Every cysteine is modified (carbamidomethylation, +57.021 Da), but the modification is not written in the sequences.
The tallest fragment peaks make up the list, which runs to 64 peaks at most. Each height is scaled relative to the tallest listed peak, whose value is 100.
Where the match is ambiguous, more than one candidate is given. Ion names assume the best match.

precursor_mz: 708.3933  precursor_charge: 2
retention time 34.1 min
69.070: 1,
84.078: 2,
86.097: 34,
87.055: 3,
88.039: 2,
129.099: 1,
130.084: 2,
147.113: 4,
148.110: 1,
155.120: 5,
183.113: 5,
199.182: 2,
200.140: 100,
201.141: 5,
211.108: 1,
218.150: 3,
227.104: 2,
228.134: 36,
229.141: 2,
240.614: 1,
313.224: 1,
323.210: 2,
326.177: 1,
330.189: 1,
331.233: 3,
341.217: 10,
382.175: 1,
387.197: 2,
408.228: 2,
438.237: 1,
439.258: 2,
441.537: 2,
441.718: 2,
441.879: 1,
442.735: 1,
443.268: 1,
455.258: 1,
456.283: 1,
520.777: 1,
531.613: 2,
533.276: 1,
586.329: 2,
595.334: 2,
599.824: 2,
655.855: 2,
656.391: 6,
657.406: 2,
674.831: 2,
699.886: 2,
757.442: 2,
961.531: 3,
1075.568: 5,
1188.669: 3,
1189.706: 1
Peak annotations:
imm(L/I) 86.097
a(1) 87.055
y(1)-NH3 130.084
y(1) 147.113
a(2) 200.140
a(2) 13C 201.141
b(2)-NH3 211.108
y(2) 218.150
internal PE 227.104
b(2) 228.134
a(3) 313.224
b(3)-H2O 323.210
y(3) 331.233
b(3) 341.217
b(4)-NH3 438.237
b(4) 455.258
y(11)-NH3++ 586.329
y(6) 656.391
precursor-NH3++ 699.886
y(7) 757.442
y(9) 961.531
y(10) 1075.568
y(11) 1188.669
ID: NILNGFTPEVLAK - 0.99
PTMs: none
Calculated monoisotopic mass: 1414.7820 Da
Mass error: -7.0 ppm
Explained intensity: 81%
Backbone bonds with an ion: 8 of 12
Protein match: 11S globulin (BOLC7T43205H, A0A3P6EW49)
Protein positions: 241-253
Taxon: Brassica oleracea
Order taken from the database: N1-I2, G5-F6, P8-V10

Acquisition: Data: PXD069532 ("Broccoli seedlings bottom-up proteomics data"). The specimen is from Brassica oleracea var. italica. Sample conditions: material: seedlings. Digest: trypsin. Run on 6550 iFunnel Q-TOF LC/MS, fragmented with HCD.